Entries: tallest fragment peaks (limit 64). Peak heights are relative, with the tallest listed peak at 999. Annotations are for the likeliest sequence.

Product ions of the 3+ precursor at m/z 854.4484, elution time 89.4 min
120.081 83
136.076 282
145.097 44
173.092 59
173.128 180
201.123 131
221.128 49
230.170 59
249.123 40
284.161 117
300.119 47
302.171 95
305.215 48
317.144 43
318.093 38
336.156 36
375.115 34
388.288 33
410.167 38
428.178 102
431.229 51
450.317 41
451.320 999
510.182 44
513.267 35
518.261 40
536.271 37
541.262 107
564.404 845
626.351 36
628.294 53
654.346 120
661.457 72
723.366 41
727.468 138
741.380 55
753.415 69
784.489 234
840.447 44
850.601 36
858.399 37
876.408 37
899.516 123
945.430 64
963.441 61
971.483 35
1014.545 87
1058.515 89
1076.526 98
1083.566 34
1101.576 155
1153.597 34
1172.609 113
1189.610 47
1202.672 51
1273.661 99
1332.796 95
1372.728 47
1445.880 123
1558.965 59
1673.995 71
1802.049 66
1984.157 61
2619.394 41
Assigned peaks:
y1 +K[TMTpro]: 451.320
y2 +I: 564.404
y3 +Y: 727.468
y4 +G: 784.489
y5 +D: 899.516
y6 +D: 1014.545
y7 +S: 1101.576
y8 +A: 1172.609
y9 +T: 1273.661
y10 +V: 1372.728
b2 +SL: 201.123
b3 +T: 302.171
b5 +FS: 536.271
b9: 963.441
b10 +L: 1076.526
b11 +L: 1189.610
y7-H2O: 1083.566
b3-H2O: 284.161
b4-H2O: 431.229
b5-H2O: 518.261
b9-H2O: 945.430
b10-H2O: 1058.515
a2: 173.128
int. TA-CO: 145.097
int. TA: 173.092
int. TF-CO: 221.128
int. TF: 249.123
int. SPD: 300.119
int. SDD: 318.093
int. TFS: 336.156
int. SDDG: 375.115
int. PDSQ: 428.178
int. PDSQL: 541.262
int. PDSQLL: 654.346
F immonium: 120.081
Y immonium: 136.076
intact tag: 305.215
Top hit: SLTFSPDSQLLVTASDDGYIK[TMTpro]
Match confidence: fairly confident
Modified residues: a TMTpro tag on K21; Molecular formula: C108[13C]7H182N24[15N]2O39; Calculated monoisotopic mass: 2560.3233 Da; Matched intensity: 78%; Backbone bonds with an ion: 15 of 20; From protein: Superkiller complex protein 8 (Skic8, Q4V7A0); Location: 195-215; Protein's organism: Rattus norvegicus

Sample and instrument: Source organism: Rattus norvegicus. Sample conditions: material: hippocampus; time: young adult (8 weeks old at start); tmt mix: ethanol gavage and water gavage rats; fraction: 19. Protease for the digest: trypsin. The mass spectrometer used for acquisition was Q Exactive HF.